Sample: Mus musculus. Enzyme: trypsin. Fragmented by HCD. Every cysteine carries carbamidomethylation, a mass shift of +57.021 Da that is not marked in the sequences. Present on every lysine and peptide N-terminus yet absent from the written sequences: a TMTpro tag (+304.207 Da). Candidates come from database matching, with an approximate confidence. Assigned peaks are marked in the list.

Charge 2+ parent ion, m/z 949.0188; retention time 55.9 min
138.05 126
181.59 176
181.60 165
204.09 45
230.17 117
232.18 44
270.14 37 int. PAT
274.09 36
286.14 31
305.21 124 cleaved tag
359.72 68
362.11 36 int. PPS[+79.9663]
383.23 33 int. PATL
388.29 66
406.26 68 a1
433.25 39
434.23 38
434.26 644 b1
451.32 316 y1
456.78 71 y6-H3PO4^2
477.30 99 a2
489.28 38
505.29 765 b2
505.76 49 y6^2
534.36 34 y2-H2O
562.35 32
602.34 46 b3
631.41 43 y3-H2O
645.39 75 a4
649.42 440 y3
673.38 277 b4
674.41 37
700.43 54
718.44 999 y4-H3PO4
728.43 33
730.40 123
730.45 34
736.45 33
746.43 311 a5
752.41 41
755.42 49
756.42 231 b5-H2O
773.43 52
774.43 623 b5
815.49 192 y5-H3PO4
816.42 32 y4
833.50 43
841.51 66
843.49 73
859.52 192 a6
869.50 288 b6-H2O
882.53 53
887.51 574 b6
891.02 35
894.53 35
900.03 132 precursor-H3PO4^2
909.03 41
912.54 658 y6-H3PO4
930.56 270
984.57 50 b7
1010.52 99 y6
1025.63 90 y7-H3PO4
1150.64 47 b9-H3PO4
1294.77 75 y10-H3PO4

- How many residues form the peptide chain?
  The peptide has 12 residues.

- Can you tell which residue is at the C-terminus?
  Lysine, K.

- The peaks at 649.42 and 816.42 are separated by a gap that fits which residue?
  Gap: 167.00 | Match: serine (S) with phosphorylation | Residue mass: 167.00

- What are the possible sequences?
    EAPATLPPS[+79.9663]PTK [0.99]